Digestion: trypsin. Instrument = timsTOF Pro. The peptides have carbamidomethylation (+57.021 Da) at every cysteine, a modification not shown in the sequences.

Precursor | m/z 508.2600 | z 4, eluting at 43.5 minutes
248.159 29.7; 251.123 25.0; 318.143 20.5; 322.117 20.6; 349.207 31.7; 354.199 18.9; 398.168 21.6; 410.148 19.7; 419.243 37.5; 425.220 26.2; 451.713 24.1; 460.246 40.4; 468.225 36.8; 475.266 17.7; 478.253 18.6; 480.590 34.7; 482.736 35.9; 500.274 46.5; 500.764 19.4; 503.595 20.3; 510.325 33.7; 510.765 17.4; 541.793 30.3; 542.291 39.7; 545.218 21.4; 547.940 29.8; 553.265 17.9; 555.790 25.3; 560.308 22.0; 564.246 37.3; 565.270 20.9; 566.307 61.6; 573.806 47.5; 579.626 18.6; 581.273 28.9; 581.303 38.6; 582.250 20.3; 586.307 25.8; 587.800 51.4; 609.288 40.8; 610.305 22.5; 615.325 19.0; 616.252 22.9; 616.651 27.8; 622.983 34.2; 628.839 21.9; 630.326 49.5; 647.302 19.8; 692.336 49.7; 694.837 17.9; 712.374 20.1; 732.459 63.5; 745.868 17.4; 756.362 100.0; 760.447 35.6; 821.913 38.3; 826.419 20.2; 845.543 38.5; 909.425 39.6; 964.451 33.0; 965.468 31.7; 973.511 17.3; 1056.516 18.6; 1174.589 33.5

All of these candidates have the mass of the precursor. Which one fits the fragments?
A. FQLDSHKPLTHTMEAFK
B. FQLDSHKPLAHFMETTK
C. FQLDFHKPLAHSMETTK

Chosen: B (FQLDSHKPLAHFMETTK). A count of matched b and y ions gives 7 for A, 11 for B and 5 for C.

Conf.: almost certain, 99%
Assigned peaks:
248.159	y2
349.207	y3
419.243	int PLAH
460.246	y4-H2O
478.253	y4
480.590	y12^3+
482.736	y8^2+
545.218	int HFME
547.940	y14^3+
560.308	b10-H2O^2+
566.307	int PLAHF
587.800	y10^2+
609.288	y5
628.839	b11-H2O^2+
756.362	y6
964.451	y8
1174.589	y10